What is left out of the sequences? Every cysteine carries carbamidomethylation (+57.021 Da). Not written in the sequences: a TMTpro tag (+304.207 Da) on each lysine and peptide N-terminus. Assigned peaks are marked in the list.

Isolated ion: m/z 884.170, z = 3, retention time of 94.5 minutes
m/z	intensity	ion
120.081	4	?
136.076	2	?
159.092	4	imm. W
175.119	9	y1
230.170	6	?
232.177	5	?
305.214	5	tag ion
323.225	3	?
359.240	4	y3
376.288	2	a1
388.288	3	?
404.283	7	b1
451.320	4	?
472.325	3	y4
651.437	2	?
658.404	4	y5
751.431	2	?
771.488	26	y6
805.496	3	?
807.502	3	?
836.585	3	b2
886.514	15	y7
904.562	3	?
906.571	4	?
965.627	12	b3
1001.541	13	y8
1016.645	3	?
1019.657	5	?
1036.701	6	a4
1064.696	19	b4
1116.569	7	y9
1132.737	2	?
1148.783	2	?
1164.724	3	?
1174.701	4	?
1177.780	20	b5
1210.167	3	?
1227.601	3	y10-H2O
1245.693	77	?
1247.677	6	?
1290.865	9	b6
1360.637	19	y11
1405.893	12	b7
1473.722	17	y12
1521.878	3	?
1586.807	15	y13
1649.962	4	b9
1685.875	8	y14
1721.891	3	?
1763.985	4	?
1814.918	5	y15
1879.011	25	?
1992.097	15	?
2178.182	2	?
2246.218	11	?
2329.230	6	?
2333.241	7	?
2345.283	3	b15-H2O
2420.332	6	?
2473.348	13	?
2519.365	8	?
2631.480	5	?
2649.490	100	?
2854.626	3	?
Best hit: VKEVLLDEDDDLWIALR
Probability: 0.99
Alternative assignments: nothing close
PTMs: only the fixed ones | Elemental formula: C108[13C]14H198N24[15N]4O36 | Monoisotopic mass: 2649.4875 Da | Share of listed intensity explained: 41% | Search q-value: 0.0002 | Source protein: Syntaxin-binding protein 1 (Stxbp1, P61765) | Organism: Rattus norvegicus | Precursor neutral mass: 2649.488 Da

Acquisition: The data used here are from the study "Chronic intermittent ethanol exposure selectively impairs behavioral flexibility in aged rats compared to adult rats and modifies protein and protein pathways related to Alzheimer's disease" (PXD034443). The material is from Rattus norvegicus. The sample: material: hippocampus; time: aged (70 weeks old at start); tmt mix: ethanol gavage and water gavage rats; fraction: 1. The peptides result from digestion with trypsin. The mass spectrometer was Q Exactive HF.